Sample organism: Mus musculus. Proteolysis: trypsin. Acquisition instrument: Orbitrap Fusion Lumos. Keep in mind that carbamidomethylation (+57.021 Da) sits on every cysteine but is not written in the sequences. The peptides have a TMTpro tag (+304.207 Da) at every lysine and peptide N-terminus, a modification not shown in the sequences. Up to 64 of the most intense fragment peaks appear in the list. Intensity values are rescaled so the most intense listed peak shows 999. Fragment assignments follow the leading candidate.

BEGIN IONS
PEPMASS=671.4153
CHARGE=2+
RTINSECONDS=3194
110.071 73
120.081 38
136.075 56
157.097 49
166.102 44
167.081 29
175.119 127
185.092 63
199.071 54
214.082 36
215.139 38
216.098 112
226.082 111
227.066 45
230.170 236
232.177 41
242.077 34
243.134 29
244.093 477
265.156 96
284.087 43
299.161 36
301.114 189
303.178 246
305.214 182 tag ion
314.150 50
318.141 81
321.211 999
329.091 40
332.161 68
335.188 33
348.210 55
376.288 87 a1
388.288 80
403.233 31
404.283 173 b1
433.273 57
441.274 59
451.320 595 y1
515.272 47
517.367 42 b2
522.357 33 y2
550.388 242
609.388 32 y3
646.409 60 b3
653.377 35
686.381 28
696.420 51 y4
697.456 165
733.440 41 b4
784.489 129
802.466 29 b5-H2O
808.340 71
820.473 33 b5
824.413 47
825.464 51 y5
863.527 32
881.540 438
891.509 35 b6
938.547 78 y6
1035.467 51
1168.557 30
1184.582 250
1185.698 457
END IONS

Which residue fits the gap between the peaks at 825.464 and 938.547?
Spacing 113.083 -> leucine or isoleucine (L/I), residue mass 113.084.

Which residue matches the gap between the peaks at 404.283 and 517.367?
The gap amounts to 113.084; the matching residue is leucine or isoleucine (L/I) at residue mass 113.084.

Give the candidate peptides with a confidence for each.
VIESSAK
Certainty: 99%

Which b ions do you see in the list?
b1, b2, b3, b4, b5 and b6.

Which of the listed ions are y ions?
y1, y2, y3, y4, y5 and y6.

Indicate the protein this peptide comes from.
Protein DOP1A (Dop1a, Q8BL99), residues 1498 to 1504.